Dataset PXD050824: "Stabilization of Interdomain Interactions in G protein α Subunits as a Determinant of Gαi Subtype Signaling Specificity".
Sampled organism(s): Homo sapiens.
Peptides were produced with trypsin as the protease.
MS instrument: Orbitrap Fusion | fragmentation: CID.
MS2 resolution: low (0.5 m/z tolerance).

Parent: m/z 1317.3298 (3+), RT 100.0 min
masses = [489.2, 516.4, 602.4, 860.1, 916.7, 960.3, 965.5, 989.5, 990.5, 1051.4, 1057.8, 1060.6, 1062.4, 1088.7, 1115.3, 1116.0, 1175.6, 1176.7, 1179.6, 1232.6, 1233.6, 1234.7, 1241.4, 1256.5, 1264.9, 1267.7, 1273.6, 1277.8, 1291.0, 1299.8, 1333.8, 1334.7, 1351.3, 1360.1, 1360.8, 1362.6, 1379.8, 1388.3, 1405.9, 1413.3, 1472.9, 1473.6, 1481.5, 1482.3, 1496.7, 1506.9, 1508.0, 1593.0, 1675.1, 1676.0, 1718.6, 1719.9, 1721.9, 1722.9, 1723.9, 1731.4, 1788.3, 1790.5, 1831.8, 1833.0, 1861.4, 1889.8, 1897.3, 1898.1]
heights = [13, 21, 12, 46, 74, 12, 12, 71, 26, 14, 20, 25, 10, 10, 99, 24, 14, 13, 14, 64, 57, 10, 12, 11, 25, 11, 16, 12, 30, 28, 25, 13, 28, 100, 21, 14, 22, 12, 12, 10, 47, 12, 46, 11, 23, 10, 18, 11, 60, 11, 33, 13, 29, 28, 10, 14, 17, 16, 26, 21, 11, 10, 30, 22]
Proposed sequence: [TMT6plex]-AAGSPSSSDQDEK[TMT6plex]LPGQDESTAGTSEQNDILK[TMT6plex]
Confidence: 99%
Modifications: a TMT 6/10/11-plex tag on the N-terminus, a TMT 6/10/11-plex tag on K13 and a TMT 6/10/11-plex tag on K32
Calculated monoisotopic mass: 3948.9645 Da
Precursor mass error: +0.8 ppm
Backbone bonds with an ion: 15 of 31
From protein: Protein PRRC2C (PRRC2C, Q9Y520)
Position in protein: 184-215
Fragment matches: {"y2": 489.2, "b4": 516.4, "y3": 602.4, "b13^2": 860.1, "b14^2": 916.7, "b9": 989.5, "b9 M+1": 990.5, "b17^2": 1057.8, "y7": 1088.7, "b18^2": 1115.3, "y8": 1175.6, "y8 M+1": 1176.7, "b19^2": 1179.6, "b11": 1232.6, "b11 M+1": 1233.6, "b21^2": 1273.6, "y10": 1333.8, "y10 M+1": 1334.7, "y21^2": 1360.1, "b24^2": 1388.3, "y23^2": 1481.5, "y13": 1593.0, "b29^2": 1675.1, "y14": 1721.9, "y14 M+1": 1722.9, "b30^2": 1731.4, "b31^2": 1788.3, "b14": 1831.8}